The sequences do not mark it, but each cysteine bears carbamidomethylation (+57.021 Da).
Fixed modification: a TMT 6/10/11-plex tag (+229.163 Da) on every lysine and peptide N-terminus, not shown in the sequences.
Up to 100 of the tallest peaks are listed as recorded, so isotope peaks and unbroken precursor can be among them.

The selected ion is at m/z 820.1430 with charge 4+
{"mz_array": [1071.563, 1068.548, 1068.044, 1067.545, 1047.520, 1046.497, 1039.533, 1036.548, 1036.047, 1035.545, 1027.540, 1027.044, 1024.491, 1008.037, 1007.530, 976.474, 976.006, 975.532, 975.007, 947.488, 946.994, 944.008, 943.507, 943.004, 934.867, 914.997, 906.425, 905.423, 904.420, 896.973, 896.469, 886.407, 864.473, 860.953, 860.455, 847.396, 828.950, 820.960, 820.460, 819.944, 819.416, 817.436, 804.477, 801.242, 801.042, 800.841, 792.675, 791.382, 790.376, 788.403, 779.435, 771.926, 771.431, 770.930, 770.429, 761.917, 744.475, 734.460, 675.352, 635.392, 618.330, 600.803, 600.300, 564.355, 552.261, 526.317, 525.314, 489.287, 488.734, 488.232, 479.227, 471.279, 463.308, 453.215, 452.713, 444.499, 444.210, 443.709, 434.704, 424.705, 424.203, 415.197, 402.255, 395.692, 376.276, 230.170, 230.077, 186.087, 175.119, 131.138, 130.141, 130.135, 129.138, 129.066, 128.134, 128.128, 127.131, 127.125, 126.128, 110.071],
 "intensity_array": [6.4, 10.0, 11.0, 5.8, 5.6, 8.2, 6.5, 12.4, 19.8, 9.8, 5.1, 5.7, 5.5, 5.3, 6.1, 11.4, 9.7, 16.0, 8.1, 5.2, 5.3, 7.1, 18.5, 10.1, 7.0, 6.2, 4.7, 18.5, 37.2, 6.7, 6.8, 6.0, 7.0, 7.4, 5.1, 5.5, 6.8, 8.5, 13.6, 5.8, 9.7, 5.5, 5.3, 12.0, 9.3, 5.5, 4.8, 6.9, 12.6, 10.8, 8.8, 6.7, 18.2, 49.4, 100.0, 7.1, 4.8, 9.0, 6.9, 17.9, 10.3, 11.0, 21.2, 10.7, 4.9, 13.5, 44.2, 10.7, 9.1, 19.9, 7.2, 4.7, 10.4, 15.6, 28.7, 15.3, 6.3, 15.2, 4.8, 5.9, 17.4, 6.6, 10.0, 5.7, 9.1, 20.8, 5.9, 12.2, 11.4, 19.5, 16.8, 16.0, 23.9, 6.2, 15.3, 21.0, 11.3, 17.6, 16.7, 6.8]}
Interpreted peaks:
  175.119 y(1) +R
  525.314 y(5)
  402.255 b(2) +TA
  489.287 b(3) +S
  618.330 b(4) +E
  675.352 b(5) +G
  790.376 b(6) +D
  847.396 b(7) +G
  904.420 b(8) +G
  1046.497 b(10) +AA
  804.477 y(8)-H3PO4
  600.300 y(12)-NH3++
  860.455 y(18)-H3PO4++
  975.007 y(21)-H3PO4++
  1067.545 y(24)-H3PO4++
  471.279 b(3)-H2O
  886.407 b(8)-H2O
  186.087 int. GGA
  230.077 int. GDG
  488.232 int. RPM[+15.9949]S
  230.170 cleaved tag
  126.128 reporter
  127.125 reporter
  127.131 reporter
  128.128 reporter
  128.134 reporter
  129.138 reporter
  130.135 reporter
  130.141 reporter
  131.138 reporter
  526.317 y(5) M+1
  600.803 y(12)-NH3++ M+1
  791.382 b(6) M+1
  860.953 y(18)-H3PO4++ M+1
  905.423 b(8) M+1
  906.425 b(8) M+2
  1068.044 y(24)-H3PO4++ M+1
  1068.548 y(24)-H3PO4++ M+2
Peptide matches:
1) TASEGDGGAAGGAGTAGGRPM[+15.9949]SVAGSPLS[+79.9663]PGPVR 0.65
2) TASEGDGGAAGGAGTAGGRPM[+15.9949]S[+79.9663]VAGSPLSPGPVR 0.15
3) TASEGDGGAAGGAGTAGGRPM[+15.9949]SVAGS[+79.9663]PLSPGPVR 0.10
These differ only in where the modification sits.
Organism: Rattus norvegicus
Neutral mass: 3276.543 Da

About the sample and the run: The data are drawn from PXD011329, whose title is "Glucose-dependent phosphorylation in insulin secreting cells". The sample analysed here came from Rattus norvegicus. The proteins had been digested by trypsin. Instrument = LTQ Orbitrap Elite.